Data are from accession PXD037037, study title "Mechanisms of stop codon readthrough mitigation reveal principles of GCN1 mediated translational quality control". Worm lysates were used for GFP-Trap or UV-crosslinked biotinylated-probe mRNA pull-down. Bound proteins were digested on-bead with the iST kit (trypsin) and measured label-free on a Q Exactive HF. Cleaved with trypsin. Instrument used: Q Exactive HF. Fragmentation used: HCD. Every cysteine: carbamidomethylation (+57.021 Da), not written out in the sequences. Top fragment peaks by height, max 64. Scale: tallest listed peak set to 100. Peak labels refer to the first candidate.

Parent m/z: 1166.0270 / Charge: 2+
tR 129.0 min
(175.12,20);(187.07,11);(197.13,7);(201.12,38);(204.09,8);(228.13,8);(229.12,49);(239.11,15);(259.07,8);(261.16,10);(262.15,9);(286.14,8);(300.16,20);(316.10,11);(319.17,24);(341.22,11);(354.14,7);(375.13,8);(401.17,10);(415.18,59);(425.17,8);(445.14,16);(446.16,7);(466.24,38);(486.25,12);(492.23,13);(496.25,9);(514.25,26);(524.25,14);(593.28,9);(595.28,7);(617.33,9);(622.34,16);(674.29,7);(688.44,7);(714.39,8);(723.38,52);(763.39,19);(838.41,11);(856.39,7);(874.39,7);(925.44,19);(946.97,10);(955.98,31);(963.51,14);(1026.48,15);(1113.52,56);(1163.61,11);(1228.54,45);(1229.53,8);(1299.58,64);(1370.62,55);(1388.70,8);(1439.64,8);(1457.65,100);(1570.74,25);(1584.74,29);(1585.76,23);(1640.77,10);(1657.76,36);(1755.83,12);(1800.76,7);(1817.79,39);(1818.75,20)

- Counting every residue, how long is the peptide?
  Residues: 23.

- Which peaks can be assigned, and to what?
  175.12	y1
262.15	y2
319.17	y3
466.24	y4
622.34	y6
723.38	y7
838.41	y8
925.44	y9
1026.48	y10
1113.52	y11
1228.54	y12
1299.58	y13
1370.62	y14
1457.65	y15
1570.74	y16
1657.76	y17
1817.79	y18
229.12	b2
300.16	b3
415.18	b4
514.25	b5
674.29	b6
874.39	b8
1439.64	y15-H2O
1800.76	y18-NH3
496.25	b5-H2O
856.39	b8-H2O
201.12	a2
486.25	a5
187.07	int(AD)
286.14	int(ADV)
375.13	int(DVC)

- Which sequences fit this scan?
  DIADVCSLSAADSTSDTGVFGSR
Match probability: 99%

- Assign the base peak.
  The signal at m/z 1457.65 is annotated y15: the last 15 residues (SAADSTSDTGVFGSR), charge 1+.

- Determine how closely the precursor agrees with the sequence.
  Error +2.7 ppm vs. calculated m/z 1166.0239.

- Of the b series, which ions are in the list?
  b2, b3, b4, b5, b6 and b8.